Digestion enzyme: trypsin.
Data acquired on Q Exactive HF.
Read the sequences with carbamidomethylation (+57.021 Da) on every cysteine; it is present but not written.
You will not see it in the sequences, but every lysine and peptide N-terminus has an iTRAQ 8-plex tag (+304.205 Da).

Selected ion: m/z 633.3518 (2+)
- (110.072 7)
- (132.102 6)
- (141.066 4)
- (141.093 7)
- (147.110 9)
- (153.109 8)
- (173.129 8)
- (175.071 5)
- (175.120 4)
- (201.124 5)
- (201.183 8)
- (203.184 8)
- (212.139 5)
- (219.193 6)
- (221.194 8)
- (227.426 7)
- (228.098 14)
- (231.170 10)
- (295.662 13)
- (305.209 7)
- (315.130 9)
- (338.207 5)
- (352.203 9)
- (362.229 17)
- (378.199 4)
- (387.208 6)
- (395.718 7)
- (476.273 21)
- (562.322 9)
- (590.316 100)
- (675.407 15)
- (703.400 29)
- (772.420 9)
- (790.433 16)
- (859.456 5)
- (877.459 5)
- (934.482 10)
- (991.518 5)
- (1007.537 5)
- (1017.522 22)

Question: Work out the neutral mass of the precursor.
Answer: The value is 1264.689 Da, the product of (m/z − 1.00728) and 2.

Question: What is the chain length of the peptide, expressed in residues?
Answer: Its length is 10 residues.

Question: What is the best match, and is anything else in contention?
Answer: GNNISSGTVL (confident)

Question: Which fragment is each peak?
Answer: y1 at 132.10; y2 at 231.17; b1 at 362.23; b2 at 476.27; b3 at 590.32; b4 at 703.40; b5 at 790.43; b6 at 877.46; b7 at 934.48; b5-H2O at 772.42; b6-H2O at 859.46; b8-H2O at 1017.52; a3 at 562.32; a4 at 675.41; int. IS-CO at 173.13; int. SS at 175.07; int. IS at 201.12; cleaved tag at 305.21

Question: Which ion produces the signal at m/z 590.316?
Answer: Identity of m/z 590.316: b3 - the first 3 residues (GNN), charge 1+.

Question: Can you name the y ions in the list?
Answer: y1 and y2.

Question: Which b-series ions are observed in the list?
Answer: b1, b2, b3, b4, b5, b6 and b7.